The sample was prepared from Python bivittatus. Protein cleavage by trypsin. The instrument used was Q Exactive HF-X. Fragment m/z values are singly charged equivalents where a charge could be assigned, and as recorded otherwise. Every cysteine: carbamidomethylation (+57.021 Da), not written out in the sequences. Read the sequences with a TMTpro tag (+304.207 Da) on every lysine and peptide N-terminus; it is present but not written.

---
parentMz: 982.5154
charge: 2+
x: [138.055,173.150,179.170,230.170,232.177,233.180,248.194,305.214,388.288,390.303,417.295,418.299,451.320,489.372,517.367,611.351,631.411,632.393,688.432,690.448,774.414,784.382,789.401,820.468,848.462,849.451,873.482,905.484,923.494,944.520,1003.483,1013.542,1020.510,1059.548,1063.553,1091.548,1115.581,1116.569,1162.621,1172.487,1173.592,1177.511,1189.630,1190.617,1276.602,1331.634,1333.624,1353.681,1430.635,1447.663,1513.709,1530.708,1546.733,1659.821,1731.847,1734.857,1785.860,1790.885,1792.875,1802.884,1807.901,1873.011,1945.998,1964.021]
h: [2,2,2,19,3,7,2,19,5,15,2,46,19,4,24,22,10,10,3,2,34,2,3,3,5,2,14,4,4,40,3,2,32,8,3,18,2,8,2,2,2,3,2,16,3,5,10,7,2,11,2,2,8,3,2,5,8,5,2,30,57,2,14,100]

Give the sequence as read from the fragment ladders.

Precursor m/z 982.5154, charge 2+, neutral mass 1963.016 Da.

y ladder, read from the C-terminal end, beginning with water plus a proton (19.018):
y1 451.320: +432.302 = K(+304.21)
y2 611.351: +160.031 = C(+57.02)
y3 774.414: +163.063 = Y
y4 873.482: +99.068 = V
y5 944.520: +71.038 = A
y6 1059.548: +115.028 = maybe D
y7 1116.569: +57.021 = G
y8 1276.602: +160.033 = C(+57.02)
y9 1333.624: +57.022 = G
y10 1447.663: +114.039 = N
y11 1546.733: +99.070 = V
Spacing between the final y ion and MH+: 417.29 = L/I with the terminal +304.21

For the b series, read from the N-terminus and start from a proton (1.007):
b1 418.299: +417.292 = L/I with the terminal +304.21
b2 517.367: +99.068 = V
b3 631.411: +114.044 = N
b4 688.432: +57.021 = G
b5 848.462: +160.030 = C(+57.02)
b6 905.484: +57.022 = G
b7 1020.510: +115.026 = maybe D
b8 1091.548: +71.038 = A
b9 1190.617: +99.069 = V
b10 1353.681: +163.064 = Y
b11 1513.709: +160.028 = C(+57.02)
MH+ minus water minus the last b ion: 432.30 = K(+304.21)

The steps fix LVNGCG(115.026 Da)AVYCK, where a mass stands for residues that they leave open. I and L are not distinguished.

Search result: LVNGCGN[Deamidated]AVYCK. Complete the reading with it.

115.026 = N[Deamidated] (calculated 115.027)
The whole peptide comes to 1963.015 Da, against 1963.016 measured.

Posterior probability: 99%
Explained peaks: precursor = 1964.021, b1 = 418.299, y5 = 944.520, y3 = 774.414, b7 = 1020.510, b2 = 517.367, y2 = 611.351, cleaved tag = 305.214, y1 = 451.320, b8 = 1091.548, b9 = 1190.617, a1 = 390.303, y4 = 873.482, y10 = 1447.663, b3 = 631.411, y9 = 1333.624, y11 = 1546.733, y7 = 1116.569, y6 = 1059.548, b10 = 1353.681, b5 = 848.462, b6 = 905.484, a2 = 489.372, a5 = 820.468, b4 = 688.432, a8 = 1063.553, b7-NH3 = 1003.483, y8 = 1276.602, b11 = 1513.709, y10-NH3 = 1430.635, a9 = 1162.621, b9-NH3 = 1173.592